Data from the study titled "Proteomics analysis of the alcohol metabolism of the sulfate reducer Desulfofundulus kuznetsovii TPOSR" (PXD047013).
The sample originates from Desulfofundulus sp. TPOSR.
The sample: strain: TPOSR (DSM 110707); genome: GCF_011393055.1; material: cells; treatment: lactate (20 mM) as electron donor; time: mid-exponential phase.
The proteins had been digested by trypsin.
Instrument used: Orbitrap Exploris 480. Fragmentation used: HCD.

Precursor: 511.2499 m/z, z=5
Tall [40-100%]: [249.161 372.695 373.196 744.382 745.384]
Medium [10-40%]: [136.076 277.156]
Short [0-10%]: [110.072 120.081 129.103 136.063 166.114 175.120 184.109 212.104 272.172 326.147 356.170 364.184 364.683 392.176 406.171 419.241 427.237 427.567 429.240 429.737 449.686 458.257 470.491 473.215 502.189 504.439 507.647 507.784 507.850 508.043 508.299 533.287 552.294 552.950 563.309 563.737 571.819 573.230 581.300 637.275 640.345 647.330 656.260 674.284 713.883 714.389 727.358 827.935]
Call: RDDDATHSPMFHQVEGLAVDRR, probable, 90%
Mods: none | Formula: C106H166N36O36S | Precursor error: +5.7 ppm | Explained intensity: 9% | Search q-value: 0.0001 | Protein match: Phenylalanine--tRNA ligase alpha subunit (pheS, A0A1M6F6U9)
Annotation: 175.12: y(1) | 166.11: y(2)^2 | 458.26: y(8)^2 | 507.78: y(9)^2 | 571.82: y(10)^2 | 640.35: y(11)^2 | 427.24: y(11)^3 | 713.88: y(12)^2 | 827.94: y(14)^2 | 552.29: y(14)^3 | 581.30: y(15)^3 | 502.19: b(4) | 573.23: b(5) | 674.28: b(6) | 406.17: b(7)^2 | 449.69: b(8)^2 | 563.74: b(10)^2 | 637.28: b(11)^2 | 563.31: y(10)-NH3^2 | 656.26: b(6)-H2O | 507.65: precursor-H2O^5 | 507.85: precursor-NH3^5 | 110.07: Imm-H | 120.08: Imm-F | 714.39: y(12)^2 isotope